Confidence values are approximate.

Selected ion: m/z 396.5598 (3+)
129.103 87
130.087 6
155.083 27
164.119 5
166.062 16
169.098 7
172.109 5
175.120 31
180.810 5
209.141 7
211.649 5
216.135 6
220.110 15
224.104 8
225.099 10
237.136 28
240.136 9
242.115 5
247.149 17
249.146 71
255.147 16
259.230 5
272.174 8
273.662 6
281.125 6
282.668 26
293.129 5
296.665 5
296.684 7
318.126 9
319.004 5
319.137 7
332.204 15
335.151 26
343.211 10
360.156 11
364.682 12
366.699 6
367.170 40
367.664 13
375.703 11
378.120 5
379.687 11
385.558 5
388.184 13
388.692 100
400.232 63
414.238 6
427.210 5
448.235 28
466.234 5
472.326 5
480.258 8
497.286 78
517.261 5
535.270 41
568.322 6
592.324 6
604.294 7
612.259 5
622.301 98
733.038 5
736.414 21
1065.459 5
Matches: {"VHSKPAAPGAPR": "99%"}
PTMs: none
Precursor mass error: +0.4 ppm
Cleavages seen: 8 of 11
Protein: Ras GTPase-activating protein-binding protein 2 (LOC113493164, A0A7E5VES6)
Protein positions: 359-370
Organism: Trichoplusia ni
Observed mass: 1186.658 Da
Order not fixed by the main ion series: V1-H2, S3-K4, P5-A6
Fragment annotation: 172.109 -> y3^2, 175.120 -> y1, 209.141 -> a2, 237.136 -> b2, 240.136 -> internal PAA, 249.146 -> y5^2, 255.147 -> y2-17, 272.174 -> y2, 343.211 -> y3, 400.232 -> y4, 480.258 -> y5-17, 497.286 -> y5, 568.322 -> y6, 736.414 -> y8

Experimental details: The specimen is from Trichoplusia ni. The digest was prepared with trypsin. MS/MS on Orbitrap Exploris 480, fragmentation by HCD.